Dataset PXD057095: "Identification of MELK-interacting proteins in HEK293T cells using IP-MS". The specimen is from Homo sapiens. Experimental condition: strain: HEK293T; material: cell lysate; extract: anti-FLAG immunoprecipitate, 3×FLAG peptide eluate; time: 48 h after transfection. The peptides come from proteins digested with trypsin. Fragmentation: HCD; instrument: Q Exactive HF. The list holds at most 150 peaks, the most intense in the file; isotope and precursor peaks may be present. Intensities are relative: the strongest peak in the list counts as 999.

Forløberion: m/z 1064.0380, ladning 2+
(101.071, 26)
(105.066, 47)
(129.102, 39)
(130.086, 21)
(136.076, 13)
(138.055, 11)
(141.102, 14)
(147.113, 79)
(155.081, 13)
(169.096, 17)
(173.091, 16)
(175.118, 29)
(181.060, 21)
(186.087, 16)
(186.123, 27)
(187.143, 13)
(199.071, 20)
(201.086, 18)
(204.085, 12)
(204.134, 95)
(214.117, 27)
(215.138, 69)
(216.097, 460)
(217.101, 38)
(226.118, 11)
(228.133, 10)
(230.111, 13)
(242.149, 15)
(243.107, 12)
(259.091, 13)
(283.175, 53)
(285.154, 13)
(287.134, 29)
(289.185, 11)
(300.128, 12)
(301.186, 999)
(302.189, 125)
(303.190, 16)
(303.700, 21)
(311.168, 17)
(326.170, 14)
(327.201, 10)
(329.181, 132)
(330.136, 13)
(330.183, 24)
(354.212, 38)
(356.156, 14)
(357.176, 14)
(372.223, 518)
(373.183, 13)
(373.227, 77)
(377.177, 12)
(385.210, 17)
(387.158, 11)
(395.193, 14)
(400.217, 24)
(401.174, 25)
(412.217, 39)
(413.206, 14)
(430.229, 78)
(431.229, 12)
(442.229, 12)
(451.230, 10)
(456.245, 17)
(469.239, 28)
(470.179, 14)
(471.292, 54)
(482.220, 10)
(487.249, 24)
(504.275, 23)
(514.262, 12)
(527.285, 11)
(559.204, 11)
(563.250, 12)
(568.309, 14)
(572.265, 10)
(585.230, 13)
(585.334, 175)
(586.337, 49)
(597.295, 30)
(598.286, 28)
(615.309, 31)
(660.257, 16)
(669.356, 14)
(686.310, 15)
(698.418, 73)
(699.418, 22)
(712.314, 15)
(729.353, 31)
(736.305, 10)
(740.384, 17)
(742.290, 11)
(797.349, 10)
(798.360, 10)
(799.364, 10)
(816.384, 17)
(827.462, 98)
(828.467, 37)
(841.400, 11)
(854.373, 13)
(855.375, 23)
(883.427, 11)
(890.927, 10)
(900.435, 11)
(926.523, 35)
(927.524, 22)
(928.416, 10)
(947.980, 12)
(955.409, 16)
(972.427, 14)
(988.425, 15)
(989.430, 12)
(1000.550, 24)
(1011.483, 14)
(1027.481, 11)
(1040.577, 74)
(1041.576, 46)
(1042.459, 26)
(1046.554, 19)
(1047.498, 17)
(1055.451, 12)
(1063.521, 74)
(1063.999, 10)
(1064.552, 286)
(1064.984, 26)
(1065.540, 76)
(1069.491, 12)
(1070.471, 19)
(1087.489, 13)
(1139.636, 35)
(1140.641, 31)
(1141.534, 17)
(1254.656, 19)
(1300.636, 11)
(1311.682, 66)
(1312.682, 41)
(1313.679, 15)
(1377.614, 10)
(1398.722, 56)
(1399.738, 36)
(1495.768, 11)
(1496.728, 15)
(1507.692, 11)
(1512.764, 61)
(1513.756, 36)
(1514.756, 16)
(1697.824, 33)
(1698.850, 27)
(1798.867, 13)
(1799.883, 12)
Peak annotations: 147.11 = y1 +K | 204.13 = y2 +G | 301.19 = y3 +P | 372.22 = y4 +A | 471.29 = y5 +V | 585.33 = y6 +N | 698.42 = y7 +I | 827.46 = y8 +E | 926.52 = y9 +V | 1040.58 = y10 +N | 1139.64 = y11 +V | 1254.66 = y12 +D | 1311.68 = y13 +G | 1398.72 = y14 +S | 1512.76 = y15 +N | 1697.82 = y17 +GQ | 1798.87 = y18 +T | 216.10 = b2 +SQ | 329.18 = b3 +L | 430.23 = b4 +T | 487.25 = b5 +G | 615.31 = b6 +Q | 729.35 = b7 +N | 816.38 = b8 +S | 988.43 = b10 +GD | 1087.49 = b11 +V | 129.10 = y1-H2O | 130.09 = y1-NH3 | 186.12 = y2-H2O | 283.18 = y3-H2O | 354.21 = y4-H2O | 568.31 = y6-NH3 | 947.98 = y19-NH3++ | 199.07 = b2-NH3 | 311.17 = b3-H2O | 412.22 = b4-H2O | 413.21 = b4-NH3 | 469.24 = b5-H2O | 597.30 = b6-H2O | 598.29 = b6-NH3 | 712.31 = b7-NH3 | 799.36 = b8-NH3 | 1069.49 = b11-H2O | 1070.47 = b11-NH3 | 141.10 = internal-AP-CO | 155.08 = internal-PG | 169.10 = internal-AP | 186.09 = internal-GQ | 187.14 = internal-LT-CO | 214.12 = internal-VN | 215.14 = internal-LT | 226.12 = internal-APG | 228.13 = internal-IN | 242.15 = internal-QL | 243.11 = internal-QN | 285.15 = internal-NVA | 287.13 = internal-TGQ | 300.13 = internal-GQN | 327.20 = internal-INV | 357.18 = internal-EIN | 387.16 = internal-GQNS | 400.22 = internal-QLTG | 401.17 = internal-TGQN | 442.23 = internal-VNVE | 456.25 = internal-NVEI | 101.07 = immonium Q | 217.10 = b2 isotope | 302.19 = y3 isotope | 303.19 = y3 2nd isotope | 330.18 = b3 isotope | 373.23 = y4 isotope | 431.23 = b4 isotope | 586.34 = y6 isotope | 699.42 = y7 isotope | 828.47 = y8 isotope | 927.52 = y9 isotope | 989.43 = b10 isotope | 1041.58 = y10 isotope | 1140.64 = y11 isotope | 1312.68 = y13 isotope | 1313.68 = y13 2nd isotope | 1513.76 = y15 isotope | 1514.76 = y15 2nd isotope | 1799.88 = y18 isotope
Top candidate: SQLTGQNSGDVNVEINVAPGK
Confidence: near certain
Also possible: none found
PTMs: none | Elemental formula: C88H147N27O34 | Mass error: +0.5 ppm | Intensity explained: 77% | Bonds covered: 19 of 20 | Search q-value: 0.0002 | Observed mass: 2126.061 Da | Residues the ladder does not order: S1-Q2